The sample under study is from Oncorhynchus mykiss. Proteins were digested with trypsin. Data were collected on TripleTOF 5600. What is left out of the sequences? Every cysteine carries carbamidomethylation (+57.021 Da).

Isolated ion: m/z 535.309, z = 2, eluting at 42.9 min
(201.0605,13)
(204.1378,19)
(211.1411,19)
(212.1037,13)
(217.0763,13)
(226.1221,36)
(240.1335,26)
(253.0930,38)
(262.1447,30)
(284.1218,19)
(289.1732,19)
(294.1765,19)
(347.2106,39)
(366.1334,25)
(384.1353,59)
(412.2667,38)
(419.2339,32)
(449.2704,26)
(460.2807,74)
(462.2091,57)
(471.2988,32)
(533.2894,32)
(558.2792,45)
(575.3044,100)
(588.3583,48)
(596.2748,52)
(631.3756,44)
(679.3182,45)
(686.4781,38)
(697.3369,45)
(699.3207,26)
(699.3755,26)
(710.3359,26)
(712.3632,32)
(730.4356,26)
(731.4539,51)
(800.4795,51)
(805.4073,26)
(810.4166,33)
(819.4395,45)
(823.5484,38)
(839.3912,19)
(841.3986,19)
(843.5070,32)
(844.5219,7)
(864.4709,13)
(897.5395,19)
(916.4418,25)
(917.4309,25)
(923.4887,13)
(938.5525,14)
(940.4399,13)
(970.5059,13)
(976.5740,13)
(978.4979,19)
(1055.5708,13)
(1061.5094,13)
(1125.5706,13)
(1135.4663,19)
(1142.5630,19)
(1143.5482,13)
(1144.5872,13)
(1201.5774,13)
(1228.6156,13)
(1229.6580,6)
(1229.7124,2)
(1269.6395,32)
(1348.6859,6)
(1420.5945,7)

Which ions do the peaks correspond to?
384.1353 [b3+], 596.2748 [b5+], 679.3182 [b6-H2O+], 697.3369 [b6+], 412.2667 [y7++], 686.4781 [y6+], 823.5484 [y7+], 810.4166 [b7+], 938.5525 [y8+], 923.4887 [b8+]

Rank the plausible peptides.
MDHIVTIIK
ID confidence: very high, 99%

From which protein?
type I protein arginine methyltransferase (A0A8C7UXU9), residues 150 to 158 (other genes whose proteins hold it: 11).

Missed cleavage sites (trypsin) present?
There are none.